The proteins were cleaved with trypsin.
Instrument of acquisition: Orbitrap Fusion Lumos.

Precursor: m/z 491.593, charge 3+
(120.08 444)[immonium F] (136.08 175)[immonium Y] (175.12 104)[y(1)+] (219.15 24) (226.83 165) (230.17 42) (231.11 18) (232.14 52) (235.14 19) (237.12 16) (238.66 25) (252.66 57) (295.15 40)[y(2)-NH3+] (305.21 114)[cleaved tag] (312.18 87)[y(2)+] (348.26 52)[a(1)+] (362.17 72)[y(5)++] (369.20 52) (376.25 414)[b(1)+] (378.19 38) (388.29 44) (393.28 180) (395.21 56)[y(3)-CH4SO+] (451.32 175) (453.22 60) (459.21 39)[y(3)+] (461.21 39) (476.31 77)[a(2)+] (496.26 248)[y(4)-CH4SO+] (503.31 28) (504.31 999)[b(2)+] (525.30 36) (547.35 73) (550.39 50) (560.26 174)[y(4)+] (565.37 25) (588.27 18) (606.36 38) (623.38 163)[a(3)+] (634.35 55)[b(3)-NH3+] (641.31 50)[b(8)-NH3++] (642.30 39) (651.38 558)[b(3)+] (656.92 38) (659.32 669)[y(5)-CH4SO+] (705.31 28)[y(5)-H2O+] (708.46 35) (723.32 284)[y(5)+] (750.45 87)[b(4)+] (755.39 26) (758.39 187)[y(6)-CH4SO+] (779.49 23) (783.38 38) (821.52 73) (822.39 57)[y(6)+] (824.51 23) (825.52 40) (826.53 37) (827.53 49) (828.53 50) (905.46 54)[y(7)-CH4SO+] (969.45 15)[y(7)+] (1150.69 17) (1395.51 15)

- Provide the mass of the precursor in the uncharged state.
  Evaluating 3 × (m/z − 1.00728) gives 1471.757 Da.

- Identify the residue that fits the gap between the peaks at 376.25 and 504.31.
  It works out to 128.06, which fits glutamine (Q) (residue mass 128.06).

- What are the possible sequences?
  [TMTpro]-AQFVYTM[Oxidation]HR (prob. 99%)

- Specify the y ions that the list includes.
  y1, y2, y3, y4, y5, y6 and y7.

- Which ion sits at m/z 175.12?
  At m/z 175.12: y(1)+, corresponding to the last residue (R), charge 1+.

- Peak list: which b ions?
  b1, b2, b3 and b4.